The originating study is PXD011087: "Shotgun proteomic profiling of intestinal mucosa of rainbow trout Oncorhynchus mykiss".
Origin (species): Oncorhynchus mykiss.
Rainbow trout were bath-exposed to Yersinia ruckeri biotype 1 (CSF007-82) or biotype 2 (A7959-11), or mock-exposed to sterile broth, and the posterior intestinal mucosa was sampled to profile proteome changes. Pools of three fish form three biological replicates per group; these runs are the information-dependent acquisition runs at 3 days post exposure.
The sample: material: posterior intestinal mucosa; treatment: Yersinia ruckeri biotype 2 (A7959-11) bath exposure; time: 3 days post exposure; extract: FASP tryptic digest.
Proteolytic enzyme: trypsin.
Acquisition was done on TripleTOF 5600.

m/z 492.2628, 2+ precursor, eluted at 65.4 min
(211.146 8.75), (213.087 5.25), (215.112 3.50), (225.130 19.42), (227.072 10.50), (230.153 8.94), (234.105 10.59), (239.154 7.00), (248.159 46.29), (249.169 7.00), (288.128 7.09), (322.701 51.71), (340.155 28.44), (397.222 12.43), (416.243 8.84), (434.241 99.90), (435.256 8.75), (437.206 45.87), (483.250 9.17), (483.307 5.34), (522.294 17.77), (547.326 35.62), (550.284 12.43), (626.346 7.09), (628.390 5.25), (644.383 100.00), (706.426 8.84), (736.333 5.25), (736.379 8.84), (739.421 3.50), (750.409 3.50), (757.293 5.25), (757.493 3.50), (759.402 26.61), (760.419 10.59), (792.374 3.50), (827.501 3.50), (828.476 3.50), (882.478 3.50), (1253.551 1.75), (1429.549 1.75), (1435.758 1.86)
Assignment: [-17.0265]-QLDPIWTK
Conf.: 99%
Other possibilities: none found
Chemical formula: C47H70N10O13
Calculated mass: 982.5124 Da
Precursor mass error: -1.4 ppm
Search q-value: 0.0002
Measured neutral mass: 982.511 Da
Assigned peaks:
m/z 211.15: internal PI
m/z 213.09: internal DP
m/z 230.15: y2-18
m/z 248.16: y2
m/z 340.16: b3
m/z 434.24: y3
m/z 437.21: b4
m/z 483.25: precursor-18^2
m/z 522.29: a5
m/z 547.33: y4
m/z 550.28: b5
m/z 644.38: y5
m/z 736.38: b6
m/z 759.40: y6